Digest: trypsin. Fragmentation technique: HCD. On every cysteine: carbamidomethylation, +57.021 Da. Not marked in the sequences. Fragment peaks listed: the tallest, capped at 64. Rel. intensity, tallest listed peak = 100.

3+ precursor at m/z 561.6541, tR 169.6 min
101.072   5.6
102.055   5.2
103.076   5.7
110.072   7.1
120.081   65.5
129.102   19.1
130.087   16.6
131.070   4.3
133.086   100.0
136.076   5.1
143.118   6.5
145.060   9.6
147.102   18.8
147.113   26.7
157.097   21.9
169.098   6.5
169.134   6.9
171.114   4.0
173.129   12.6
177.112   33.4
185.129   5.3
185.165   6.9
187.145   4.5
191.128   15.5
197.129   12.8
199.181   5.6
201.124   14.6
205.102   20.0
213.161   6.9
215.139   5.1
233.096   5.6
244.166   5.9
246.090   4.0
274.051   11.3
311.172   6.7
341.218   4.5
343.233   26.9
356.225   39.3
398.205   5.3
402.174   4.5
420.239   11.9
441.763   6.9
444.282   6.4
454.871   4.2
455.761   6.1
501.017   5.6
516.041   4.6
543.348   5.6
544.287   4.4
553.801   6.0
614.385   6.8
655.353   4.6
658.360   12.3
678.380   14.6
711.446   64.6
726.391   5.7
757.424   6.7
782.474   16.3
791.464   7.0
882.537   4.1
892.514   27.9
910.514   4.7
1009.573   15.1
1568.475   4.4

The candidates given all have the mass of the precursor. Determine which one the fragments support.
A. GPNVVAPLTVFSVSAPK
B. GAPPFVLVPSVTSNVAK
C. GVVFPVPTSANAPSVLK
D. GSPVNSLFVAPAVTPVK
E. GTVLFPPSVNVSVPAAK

It is D, GSPVNSLFVAPAVTPVK. b and y ions matched in the spectrum: 2 for A, 1 for B, 4 for C, 10 for D and 1 for E.

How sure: 99%
Peak assignments: 120.081 = immonium F, 129.102 = y1-H2O, 130.087 = y1-NH3, 145.060 = b2, 147.113 = y1, 311.172 = internal-PVN, 343.233 = y3, 356.225 = y7++, 398.205 = internal-SPVN, 444.282 = y4, 543.348 = y5, 614.385 = y6, 655.353 = b7, 658.360 = internal-PVNSLF, 711.446 = y7, 782.474 = y8